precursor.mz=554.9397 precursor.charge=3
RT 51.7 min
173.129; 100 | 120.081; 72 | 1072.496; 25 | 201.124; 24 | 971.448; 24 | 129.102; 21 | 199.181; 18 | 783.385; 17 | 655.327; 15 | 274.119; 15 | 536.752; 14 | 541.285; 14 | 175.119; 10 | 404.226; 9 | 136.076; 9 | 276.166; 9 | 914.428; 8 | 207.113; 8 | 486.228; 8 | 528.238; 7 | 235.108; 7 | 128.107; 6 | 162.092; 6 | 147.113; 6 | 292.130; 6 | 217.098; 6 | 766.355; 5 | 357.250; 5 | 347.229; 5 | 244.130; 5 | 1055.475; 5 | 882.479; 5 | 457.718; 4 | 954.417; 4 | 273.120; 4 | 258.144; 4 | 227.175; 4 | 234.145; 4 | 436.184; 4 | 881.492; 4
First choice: SLFSGVTGMQNHQTR 0.99
Modifications: none
Error: +1.7 ppm
Bonds covered: 10 of 14
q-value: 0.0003
Species: Treponema denticola
Neutral mass: 1661.797 Da
Fragment matches:
  120.081 immonium F
  173.129 a2
  175.119 y1
  201.124 b2
  207.113 internal FS-CO
  217.098 internal FS-H2O
  235.108 internal FS
  244.130 internal SGV
  258.144 internal GVT
  274.119 internal FSG-H2O
  276.166 y2
  292.130 internal FSG
  404.226 y3
  457.718 y7²⁺
  486.228 y8²⁺
  528.238 y9-NH3²⁺
  536.752 y9²⁺
  541.285 y4
  655.327 y5
  766.355 y6-NH3
  783.385 y6
  914.428 y7
  954.417 y8-NH3
  971.448 y8
  1055.475 y9-NH3
  1072.496 y9

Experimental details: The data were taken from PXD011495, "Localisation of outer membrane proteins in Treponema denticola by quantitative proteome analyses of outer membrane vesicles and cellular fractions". organism=Treponema denticola ATCC 35405. Conditions of this sample: strain: ATCC 35405. Protease: trypsin. Instrument: Q Exactive (fragmentation by HCD).